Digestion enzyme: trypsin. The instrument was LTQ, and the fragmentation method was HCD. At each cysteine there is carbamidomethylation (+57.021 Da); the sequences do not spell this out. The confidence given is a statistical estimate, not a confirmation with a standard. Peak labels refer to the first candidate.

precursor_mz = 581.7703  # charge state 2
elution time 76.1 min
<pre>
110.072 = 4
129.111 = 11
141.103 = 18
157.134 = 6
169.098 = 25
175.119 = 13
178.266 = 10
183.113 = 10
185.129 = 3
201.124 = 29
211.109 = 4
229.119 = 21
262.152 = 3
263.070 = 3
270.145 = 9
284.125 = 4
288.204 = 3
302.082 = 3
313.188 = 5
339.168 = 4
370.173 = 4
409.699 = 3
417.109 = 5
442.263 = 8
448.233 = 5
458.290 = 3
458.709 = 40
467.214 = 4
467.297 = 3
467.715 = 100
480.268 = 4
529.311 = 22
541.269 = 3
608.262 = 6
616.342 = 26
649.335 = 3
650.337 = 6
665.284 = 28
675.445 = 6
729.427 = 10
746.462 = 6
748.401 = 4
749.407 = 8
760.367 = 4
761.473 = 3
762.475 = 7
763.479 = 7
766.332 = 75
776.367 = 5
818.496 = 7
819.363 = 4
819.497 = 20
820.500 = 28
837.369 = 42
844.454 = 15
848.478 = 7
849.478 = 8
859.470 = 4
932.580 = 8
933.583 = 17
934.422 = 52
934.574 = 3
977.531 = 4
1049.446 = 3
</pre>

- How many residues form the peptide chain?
  Residues: 10.

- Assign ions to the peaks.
  175.12 is y1 +R; 262.15 is y2 +S; 448.23 is y3 +W; 608.26 is y4 +C; 665.28 is y5 +G; 766.33 is y6 +T; 837.37 is y7 +A; 934.42 is y8 +P; 467.72 is y8(2+); 1049.45 is y9 +D; 229.12 is b2 +LD; 819.36 is y7-H2O; 458.71 is y8-H2O(2+); 211.11 is b2-H2O; 201.12 is a2; 141.10 is internal PA-CO; 169.10 is internal PA; 270.15 is internal PAT; 284.13 is internal DPA

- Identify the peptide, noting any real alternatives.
  LDPATGCWSR [99%]

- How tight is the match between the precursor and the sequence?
  Against the calculated m/z of 581.7691, the error is +2.0 ppm.

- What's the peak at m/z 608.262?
  Ion y4 is the peak at m/z 608.262: the last 4 residues (CWSR), charge 1+.

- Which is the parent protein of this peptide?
  Diaminopimelate epimerase (dapF, Q2K386), residues 283 to 292.

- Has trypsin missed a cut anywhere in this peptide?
  Zero missed sites.